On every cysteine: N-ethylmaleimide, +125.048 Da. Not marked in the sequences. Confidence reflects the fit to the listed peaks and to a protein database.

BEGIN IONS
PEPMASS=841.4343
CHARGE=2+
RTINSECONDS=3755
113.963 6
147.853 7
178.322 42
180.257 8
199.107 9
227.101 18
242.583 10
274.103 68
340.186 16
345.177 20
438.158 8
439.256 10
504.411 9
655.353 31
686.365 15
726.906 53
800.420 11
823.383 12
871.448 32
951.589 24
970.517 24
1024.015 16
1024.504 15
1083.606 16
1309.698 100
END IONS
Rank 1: TGDVPELVANPELAEK (confidence 0.90)
Modifications: none; Bond coverage: 7 of 15; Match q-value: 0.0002; Observed mass: 1680.854 Da; Order not fixed by the main ion series: T1-D3, P5-E6, P11-K16
Peak annotations: 199.107 PE-CO internal, 227.101 PE internal, 274.103 b_3, 340.186 PEL internal, 439.256 VPEL internal, 655.353 y_12++, 686.365 y_6, 800.420 y_7, 871.448 y_8, 970.517 y_9, 1083.606 y_10, 1309.698 y_12

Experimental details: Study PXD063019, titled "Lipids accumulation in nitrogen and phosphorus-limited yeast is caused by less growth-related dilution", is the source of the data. Organisms in this study: Yarrowia lipolytica and Rhodotorula toruloides. The sample: strain: IFO0880; material: cells; method: label-free data-dependent acquisition, Orbitrap Fusion Lumos. The peptides come from proteins digested with trypsin. Which fragmentation method? HCD.